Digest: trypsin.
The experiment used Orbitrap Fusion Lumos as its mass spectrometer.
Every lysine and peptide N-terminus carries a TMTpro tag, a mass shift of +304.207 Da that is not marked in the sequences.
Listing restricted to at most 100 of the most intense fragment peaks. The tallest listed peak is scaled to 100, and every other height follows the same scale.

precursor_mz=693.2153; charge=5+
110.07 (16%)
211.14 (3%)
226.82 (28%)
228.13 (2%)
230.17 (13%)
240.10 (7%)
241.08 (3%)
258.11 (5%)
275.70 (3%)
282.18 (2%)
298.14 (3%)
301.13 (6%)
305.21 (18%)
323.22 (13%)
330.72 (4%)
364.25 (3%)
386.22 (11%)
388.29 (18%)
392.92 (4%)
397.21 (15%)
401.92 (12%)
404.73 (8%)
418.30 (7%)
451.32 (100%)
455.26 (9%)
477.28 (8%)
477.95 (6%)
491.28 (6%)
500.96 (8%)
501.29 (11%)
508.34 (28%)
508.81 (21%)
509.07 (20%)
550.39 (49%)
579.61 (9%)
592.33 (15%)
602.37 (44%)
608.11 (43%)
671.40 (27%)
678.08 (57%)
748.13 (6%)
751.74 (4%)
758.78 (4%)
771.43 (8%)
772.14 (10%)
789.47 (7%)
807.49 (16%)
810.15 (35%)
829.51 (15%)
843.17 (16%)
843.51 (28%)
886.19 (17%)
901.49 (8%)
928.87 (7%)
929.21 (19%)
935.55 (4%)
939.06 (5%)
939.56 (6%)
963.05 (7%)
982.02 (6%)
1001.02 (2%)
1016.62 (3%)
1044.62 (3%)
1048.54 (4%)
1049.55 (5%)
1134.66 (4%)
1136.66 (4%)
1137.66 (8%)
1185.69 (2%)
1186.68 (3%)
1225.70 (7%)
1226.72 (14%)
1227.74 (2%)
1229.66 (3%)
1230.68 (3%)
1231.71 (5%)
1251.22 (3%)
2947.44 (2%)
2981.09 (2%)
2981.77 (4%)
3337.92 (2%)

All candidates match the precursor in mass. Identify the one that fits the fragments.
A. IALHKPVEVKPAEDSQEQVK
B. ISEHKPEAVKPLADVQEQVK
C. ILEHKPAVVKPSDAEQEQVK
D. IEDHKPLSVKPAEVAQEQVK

Answer: B, ISEHKPEAVKPLADVQEQVK.

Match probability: 99%
Fragment ions: 451.32 = y1, 550.39 = y2, 275.70 = y2(2+), 807.49 = y4, 935.55 = y5, 418.30 = b1, 771.43 = b4, 386.22 = b4(2+), 602.37 = b5(2+), 401.92 = b5(3+), 477.28 = b7(3+), 500.96 = b8(3+), 1016.62 = b10(2+), 678.08 = b10(3+), 748.13 = b12(3+), 810.15 = b14(3+), 843.17 = b15(3+), 928.87 = b17(3+), 789.47 = y4-H2O, 211.14 = int(PL), 228.13 = int(VQ), 240.10 = int(QE-H2O), 258.11 = int(QE), 282.18 = int(PLA), 298.14 = int(PEA), 397.21 = int(PEAV), 829.51 = int(PEAVK), 110.07 = imm(H), 305.21 = cleaved tag, 501.29 = b8(3+) M+1, 843.51 = b15(3+) M+1, 929.21 = b17(3+) M+1